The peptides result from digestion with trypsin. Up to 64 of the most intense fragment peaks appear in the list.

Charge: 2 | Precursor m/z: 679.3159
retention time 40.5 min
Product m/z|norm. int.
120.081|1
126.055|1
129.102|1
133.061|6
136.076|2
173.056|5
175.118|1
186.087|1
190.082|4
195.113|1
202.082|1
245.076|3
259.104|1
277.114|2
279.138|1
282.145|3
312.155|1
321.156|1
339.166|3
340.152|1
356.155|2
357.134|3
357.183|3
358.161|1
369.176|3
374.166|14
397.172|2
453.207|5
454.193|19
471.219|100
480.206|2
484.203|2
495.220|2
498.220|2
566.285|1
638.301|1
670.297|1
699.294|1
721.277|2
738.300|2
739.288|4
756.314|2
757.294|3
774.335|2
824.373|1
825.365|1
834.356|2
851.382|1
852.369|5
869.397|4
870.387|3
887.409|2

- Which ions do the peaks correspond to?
  471.219 y5+, 454.193 y5-NH3+, 374.166 y4+, 133.061 y1+, 453.207 y5-H2O+, 173.056 y2-NH3+, 869.397 b9-H2O+, 190.082 y2+, 870.387 b9-NH3+, 339.166 PPSG internal, 282.145 PPS internal, 245.076 b2+, 757.294 b8-NH3+, 756.314 b8-H2O+, 887.409 b9+, 356.155 y4-H2O+, 397.172 b4-H2O+, 498.220 b5-H2O+, 277.114 y3+, 340.152 b3-H2O+, 195.113 PP internal, 259.104 y3-H2O+, 202.082 NS internal, 699.294 b7-H2O+, 358.161 b3+

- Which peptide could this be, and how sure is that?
  EDLGTNSGLPPSGN
Posterior probability: 99%
Alternatives: none

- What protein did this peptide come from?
  Cupin type-2 domain-containing protein (SMACR_03348, A0A8S8ZK08), residues 179 to 192.